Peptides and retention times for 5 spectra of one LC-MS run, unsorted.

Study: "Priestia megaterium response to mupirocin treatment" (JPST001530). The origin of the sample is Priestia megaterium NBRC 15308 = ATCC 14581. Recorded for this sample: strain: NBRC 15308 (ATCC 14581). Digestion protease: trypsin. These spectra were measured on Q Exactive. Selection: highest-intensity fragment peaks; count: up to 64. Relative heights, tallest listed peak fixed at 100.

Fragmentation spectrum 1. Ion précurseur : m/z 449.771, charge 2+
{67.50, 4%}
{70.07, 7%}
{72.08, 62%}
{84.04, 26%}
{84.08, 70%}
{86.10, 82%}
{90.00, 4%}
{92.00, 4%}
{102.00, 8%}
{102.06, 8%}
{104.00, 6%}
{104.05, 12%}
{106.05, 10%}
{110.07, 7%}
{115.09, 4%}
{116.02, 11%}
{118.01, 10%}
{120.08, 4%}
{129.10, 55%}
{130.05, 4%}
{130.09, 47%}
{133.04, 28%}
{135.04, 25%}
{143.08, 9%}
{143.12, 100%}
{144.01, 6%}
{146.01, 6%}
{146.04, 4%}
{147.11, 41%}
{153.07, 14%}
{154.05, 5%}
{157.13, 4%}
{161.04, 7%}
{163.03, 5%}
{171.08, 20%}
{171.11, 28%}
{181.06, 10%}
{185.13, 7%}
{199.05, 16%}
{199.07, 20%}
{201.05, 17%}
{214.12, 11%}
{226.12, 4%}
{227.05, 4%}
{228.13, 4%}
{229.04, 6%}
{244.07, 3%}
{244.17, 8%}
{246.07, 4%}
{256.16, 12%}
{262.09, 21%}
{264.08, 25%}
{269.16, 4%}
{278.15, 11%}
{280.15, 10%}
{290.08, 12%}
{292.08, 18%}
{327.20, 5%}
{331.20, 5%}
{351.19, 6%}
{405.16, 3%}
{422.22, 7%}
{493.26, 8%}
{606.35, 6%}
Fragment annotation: 147.11 [y1 +K]; 244.17 [y2 +P]; 331.20 [y3 +S]; 171.11 [b2 +AV]; 129.10 [y1-H2O]; 130.09 [y1-NH3]; 143.12 [a2]; 327.20 [int VLN]; 70.07 [immonium P]; 72.08 [immonium V]; 84.08 [immonium K-NH3]; 86.10 [immonium L/I]
Peptide: AVLNAVSPK
Probability correct: 0.95
Next best: none found
RT (min): 23.4

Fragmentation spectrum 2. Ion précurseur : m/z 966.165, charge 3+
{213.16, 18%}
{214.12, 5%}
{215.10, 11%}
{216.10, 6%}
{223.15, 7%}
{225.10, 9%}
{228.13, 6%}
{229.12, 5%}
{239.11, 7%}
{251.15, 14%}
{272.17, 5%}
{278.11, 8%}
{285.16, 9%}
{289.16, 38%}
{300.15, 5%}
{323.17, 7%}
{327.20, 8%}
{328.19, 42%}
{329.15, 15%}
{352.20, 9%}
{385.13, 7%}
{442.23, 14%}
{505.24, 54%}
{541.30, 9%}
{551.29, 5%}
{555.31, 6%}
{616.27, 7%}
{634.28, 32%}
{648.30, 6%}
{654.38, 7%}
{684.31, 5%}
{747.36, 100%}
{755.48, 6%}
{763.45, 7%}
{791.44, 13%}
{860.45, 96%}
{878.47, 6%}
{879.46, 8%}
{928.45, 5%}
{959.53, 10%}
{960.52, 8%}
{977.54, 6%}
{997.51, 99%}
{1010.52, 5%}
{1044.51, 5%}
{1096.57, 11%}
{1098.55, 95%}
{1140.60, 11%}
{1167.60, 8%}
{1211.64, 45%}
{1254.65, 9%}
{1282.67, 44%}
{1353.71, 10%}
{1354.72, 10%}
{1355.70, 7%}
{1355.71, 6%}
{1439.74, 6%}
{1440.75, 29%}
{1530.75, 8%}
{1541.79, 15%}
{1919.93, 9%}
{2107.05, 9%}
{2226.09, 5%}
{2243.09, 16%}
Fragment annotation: 289.16 [y3 +GGR]; 505.24 [y5 +SE]; 634.28 [y6 +E]; 747.36 [y7 +L]; 860.45 [y8 +L]; 997.51 [y9 +H]; 1098.55 [y10 +T]; 1211.64 [y11 +L]; 1282.67 [y12 +A]; 1353.71 [y13 +A]; 1440.75 [y14 +S]; 1541.79 [y15 +T]; 1919.93 [y18 +YNT]; 2243.09 [y21 +HSV]; 213.16 [b2 +VI]; 328.19 [b3 +D]; 541.30 [b5 +VN]; 654.38 [b6 +L]; 791.44 [b7 +H]; 878.47 [b8 +S]; 977.54 [b9 +V]; 1140.60 [b10 +Y]; 1254.65 [b11 +N]; 1355.70 [b12 +T]; 616.27 [y6-H2O]; 1044.51 [y20-H2O^2]; 2226.09 [y21-NH3]; 959.53 [b9-H2O]; 960.52 [b9-NH3]; 1010.52 [b19-NH3^2]; 763.45 [a7]; 214.12 [int VN]; 215.10 [int DV]; 216.10 [int NT]; 223.15 [int LH-CO]; 225.10 [int HS]; 228.13 [int NL]; 229.12 [int ID]; 239.11 [int TH]; 251.15 [int LH]; 278.11 [int YN]; 327.20 [int VNL]; 329.15 [int DVN]; 352.20 [int LTH]; 442.23 [int IDVN]
Peptide: VIDVNLHSVYNTTSAALTHLLESEGGR
Probability correct: 0.99
Next best: none found
RT (min): 100.8

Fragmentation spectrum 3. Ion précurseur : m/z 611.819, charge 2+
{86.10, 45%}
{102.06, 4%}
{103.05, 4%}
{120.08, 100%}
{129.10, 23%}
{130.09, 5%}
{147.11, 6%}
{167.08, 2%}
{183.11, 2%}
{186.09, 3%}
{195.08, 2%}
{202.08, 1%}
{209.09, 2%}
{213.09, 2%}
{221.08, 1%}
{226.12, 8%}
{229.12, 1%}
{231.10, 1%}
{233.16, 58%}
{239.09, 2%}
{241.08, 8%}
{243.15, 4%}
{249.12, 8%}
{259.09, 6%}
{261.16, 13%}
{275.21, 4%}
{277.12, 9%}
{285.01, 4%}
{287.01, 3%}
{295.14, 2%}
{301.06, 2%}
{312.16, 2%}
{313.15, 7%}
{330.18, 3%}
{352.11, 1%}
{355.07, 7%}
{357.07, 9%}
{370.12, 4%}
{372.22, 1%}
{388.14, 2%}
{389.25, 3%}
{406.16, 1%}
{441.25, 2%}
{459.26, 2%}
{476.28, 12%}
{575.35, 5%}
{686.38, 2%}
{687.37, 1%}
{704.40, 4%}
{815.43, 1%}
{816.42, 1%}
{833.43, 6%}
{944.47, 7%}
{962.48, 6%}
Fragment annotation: 147.11 [y1 +K]; 275.21 [y2 +K]; 389.25 [y3 +N]; 476.28 [y4 +S]; 575.35 [y5 +V]; 704.40 [y6 +E]; 833.43 [y7 +E]; 962.48 [y8 +E]; 261.16 [b2 +LF]; 129.10 [y1-H2O]; 130.09 [y1-NH3]; 372.22 [y3-NH3]; 459.26 [y4-NH3]; 686.38 [y6-H2O]; 815.43 [y7-H2O]; 816.42 [y7-NH3]; 944.47 [y8-H2O]; 243.15 [b2-H2O]; 233.16 [a2]; 202.08 [int SN]; 229.12 [int EV]; 231.10 [int EE-CO]; 241.08 [int EE-H2O]; 249.12 [int FE-CO]; 259.09 [int EE]; 277.12 [int FE]; 312.16 [int SNK-H2O]; 330.18 [int SNK]; 370.12 [int EEE-H2O]; 388.14 [int EEE]; 406.16 [int FEE]; 86.10 [immonium L/I]; 102.06 [immonium E]; 120.08 [immonium F]
Peptide: LFEEEVSNKK
Probability correct: 0.99
Next best: none found
RT (min): 21.1

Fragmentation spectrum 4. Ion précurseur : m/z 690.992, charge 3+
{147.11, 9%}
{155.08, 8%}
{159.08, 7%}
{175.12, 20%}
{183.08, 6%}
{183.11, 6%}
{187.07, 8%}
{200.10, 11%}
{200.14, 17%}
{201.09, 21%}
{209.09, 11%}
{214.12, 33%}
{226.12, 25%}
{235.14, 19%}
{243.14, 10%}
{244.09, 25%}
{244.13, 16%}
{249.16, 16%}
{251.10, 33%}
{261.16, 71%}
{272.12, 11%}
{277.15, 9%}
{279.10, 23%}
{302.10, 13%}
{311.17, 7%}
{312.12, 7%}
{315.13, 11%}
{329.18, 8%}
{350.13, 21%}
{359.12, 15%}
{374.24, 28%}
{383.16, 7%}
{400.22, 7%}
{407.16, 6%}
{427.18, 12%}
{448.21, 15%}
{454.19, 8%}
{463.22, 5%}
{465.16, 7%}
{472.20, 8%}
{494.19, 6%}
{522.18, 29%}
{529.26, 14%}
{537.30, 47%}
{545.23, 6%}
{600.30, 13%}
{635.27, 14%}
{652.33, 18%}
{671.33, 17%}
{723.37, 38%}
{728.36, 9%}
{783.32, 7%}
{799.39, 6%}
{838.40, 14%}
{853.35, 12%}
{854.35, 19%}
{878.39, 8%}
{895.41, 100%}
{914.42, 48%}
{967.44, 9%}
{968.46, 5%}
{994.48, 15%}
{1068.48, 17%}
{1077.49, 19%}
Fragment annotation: 147.11 [y1 +K]; 261.16 [y2 +N]; 374.24 [y3 +I]; 537.30 [y4 +Y]; 652.33 [y5 +D]; 723.37 [y6 +A]; 838.40 [y7 +D]; 895.41 [y8 +G]; 448.21 [y8^2]; 994.48 [y9 +V]; 200.14 [b2 +AK]; 329.18 [b3 +E]; 400.22 [b4 +A]; 529.26 [b5 +E]; 600.30 [b6 +A]; 671.33 [b7 +A]; 728.36 [b8 +G]; 799.39 [b9 +A]; 914.42 [b10 +D]; 1077.49 [b11 +Y]; 243.14 [y2-H2O]; 244.13 [y2-NH3]; 878.39 [y8-NH3]; 183.11 [b2-NH3]; 311.17 [b3-H2O]; 159.08 [int AD-CO]; 183.08 [int EA-H2O]; 187.07 [int AD]; 200.10 [int AAG]; 201.09 [int EA]; 244.09 [int GAD]; 249.16 [int YI-CO]; 251.10 [int DY-CO]; 272.12 [int AEA]; 277.15 [int YI]; 279.10 [int DY]; 302.10 [int DAD]; 315.13 [int AGAD]; 350.13 [int ADY]; 359.12 [int GDAD]; 407.16 [int GADY]; 463.22 [int ADYI]; 465.16 [int DADY]
Peptide: AKEAEAAGADYVGDADYINK
Probability correct: 0.99
Next best: none found
RT (min): 41.9

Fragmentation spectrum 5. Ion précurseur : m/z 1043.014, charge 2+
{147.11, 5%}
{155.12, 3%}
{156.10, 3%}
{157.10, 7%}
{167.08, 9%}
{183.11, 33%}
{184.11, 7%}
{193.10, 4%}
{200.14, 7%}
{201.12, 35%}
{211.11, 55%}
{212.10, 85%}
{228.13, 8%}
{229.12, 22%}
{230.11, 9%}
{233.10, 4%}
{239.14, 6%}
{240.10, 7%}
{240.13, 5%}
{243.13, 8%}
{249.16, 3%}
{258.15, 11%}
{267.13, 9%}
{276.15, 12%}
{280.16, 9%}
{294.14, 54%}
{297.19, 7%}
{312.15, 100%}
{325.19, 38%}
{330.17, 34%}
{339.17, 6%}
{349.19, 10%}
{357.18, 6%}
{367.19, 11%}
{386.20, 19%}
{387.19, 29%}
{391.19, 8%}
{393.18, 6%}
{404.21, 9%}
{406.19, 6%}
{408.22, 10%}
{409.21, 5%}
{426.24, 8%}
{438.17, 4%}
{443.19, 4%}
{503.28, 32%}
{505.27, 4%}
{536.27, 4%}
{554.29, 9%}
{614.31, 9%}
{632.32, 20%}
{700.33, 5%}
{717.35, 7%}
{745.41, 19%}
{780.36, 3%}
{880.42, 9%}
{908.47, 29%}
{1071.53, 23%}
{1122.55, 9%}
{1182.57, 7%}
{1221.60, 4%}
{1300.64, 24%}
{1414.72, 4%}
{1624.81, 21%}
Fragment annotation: 147.11 [y1 +K]; 276.15 [y2 +E]; 404.21 [y3 +Q]; 503.28 [y4 +V]; 632.32 [y5 +E]; 745.41 [y6 +L]; 908.47 [y7 +Y]; 1071.53 [y8 +Y]; 536.27 [y8^2]; 1300.64 [y10 +TQ]; 1624.81 [y13 +PNI]; 229.12 [b2 +EV]; 330.17 [b3 +T]; 258.15 [y2-H2O]; 386.20 [y3-H2O]; 387.19 [y3-NH3]; 614.31 [y5-H2O]; 1182.57 [y9-NH3]; 211.11 [b2-H2O]; 312.15 [b3-H2O]; 443.19 [b4-H2O]; 201.12 [a2]; 184.11 [int PN-CO]; 200.14 [int NI-CO]; 212.10 [int PN]; 228.13 [int NI]; 230.11 [int TQ]; 233.10 [int TM]; 243.13 [int LE]; 325.19 [int PNI]; 339.17 [int EVQ-H2O]; 357.18 [int EVQ]; 393.18 [int TQY]; 406.19 [int YLE]; 426.24 [int PNIT]; 505.27 [int YLEV]; 554.29 [int PNITQ]; 717.35 [int PNITQY]
Peptide: EVTMPNITQYYLEVQEK
Probability correct: 0.99
Next best: none found
RT (min): 97.1